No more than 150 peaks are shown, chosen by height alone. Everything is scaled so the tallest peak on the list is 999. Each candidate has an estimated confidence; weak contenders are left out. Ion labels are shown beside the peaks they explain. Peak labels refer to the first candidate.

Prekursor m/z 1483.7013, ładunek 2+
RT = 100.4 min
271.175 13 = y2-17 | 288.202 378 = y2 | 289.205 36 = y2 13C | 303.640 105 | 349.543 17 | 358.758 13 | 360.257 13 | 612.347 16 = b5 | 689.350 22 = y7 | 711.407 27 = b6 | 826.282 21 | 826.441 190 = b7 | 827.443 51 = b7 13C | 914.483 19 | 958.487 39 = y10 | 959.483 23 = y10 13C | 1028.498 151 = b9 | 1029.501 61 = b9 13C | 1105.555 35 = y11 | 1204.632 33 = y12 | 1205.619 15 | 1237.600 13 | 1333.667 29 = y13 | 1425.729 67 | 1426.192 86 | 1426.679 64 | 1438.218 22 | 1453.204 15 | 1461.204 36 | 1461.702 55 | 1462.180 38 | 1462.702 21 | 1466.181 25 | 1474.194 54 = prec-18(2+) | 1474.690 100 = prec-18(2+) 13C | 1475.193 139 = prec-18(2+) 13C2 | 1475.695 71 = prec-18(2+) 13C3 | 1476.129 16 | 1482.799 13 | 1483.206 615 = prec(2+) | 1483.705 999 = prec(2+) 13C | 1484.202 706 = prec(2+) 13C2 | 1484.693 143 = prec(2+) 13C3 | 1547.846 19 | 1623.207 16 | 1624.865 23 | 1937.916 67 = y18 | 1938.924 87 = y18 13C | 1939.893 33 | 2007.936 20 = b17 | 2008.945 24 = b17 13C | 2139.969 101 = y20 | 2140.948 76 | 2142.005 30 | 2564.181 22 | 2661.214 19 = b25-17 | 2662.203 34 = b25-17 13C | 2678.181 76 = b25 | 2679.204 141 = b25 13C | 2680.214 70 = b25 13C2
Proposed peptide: DLLNRVDSDTLC(cam)TEEVFPTAGAGTDLR via the M+1 peak
Reliability: strong, 90%
Modified residues: carbamidomethylation on C12
Calculated monoisotopic mass: 2964.4135 Da
Share of listed intensity explained: 84%
Backbone bonds with an ion: 10 of 26
From protein: NADH-ubiquinone oxidoreductase 75 kDa subunit, mitochondrial (NDUFS1, P28331)
Residues: 356-382
Protein's organism: Homo sapiens
Neutral mass: 2965.388 Da (M+1 peak)
Residues the ladder does not order: D1-R5, S8-D9, T10-E14, P18-A20, G21-D25, L26-R27

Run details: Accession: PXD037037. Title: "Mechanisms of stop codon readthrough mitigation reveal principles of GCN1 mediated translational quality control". Species listed for the study: Caenorhabditis elegans and Homo sapiens. Digest: trypsin. Instrument and fragmentation method: Q Exactive HF, HCD.